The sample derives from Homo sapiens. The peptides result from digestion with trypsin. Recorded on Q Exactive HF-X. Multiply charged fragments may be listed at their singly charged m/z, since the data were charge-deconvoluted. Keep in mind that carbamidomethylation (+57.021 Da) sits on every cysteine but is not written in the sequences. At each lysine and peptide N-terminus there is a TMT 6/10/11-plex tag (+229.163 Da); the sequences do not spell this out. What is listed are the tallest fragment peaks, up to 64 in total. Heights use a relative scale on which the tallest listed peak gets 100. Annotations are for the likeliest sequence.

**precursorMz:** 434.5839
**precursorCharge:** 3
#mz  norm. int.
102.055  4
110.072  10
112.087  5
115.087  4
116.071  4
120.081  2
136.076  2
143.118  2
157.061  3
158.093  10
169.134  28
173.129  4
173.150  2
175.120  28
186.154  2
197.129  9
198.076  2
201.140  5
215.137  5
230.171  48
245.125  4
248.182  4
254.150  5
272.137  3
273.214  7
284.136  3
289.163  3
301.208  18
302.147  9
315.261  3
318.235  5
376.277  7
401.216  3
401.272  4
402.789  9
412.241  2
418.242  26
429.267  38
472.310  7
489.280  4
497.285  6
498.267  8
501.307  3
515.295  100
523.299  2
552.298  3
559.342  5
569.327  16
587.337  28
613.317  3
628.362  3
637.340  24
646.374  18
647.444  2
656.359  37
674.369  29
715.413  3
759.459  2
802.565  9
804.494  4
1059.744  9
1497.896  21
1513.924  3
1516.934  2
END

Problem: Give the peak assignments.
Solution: 112.087 (Imm-R-NH3) | 158.093 (y1-NH3) | 169.134 (PV-CO internal) | 175.120 (y1) | 197.129 (PV internal) | 230.171 (tag ion) | 245.125 (y2-NH3) | 254.150 (PVG internal) | 273.214 (a1) | 301.208 (b1) | 302.147 (y3-NH3) | 401.216 (y4-NH3) | 401.272 (a2) | 412.241 (b2-NH3) | 418.242 (y4) | 429.267 (b2) | 472.310 (a3) | 497.285 (y5-H2O) | 498.267 (y5-NH3) | 515.295 (y5) | 559.342 (a4) | 569.327 (b4-H2O) | 587.337 (b4) | 646.374 (a5) | 656.359 (b5-H2O) | 674.369 (b5) | 715.413 (y7)

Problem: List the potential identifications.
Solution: AQASSIPVGSR (secure)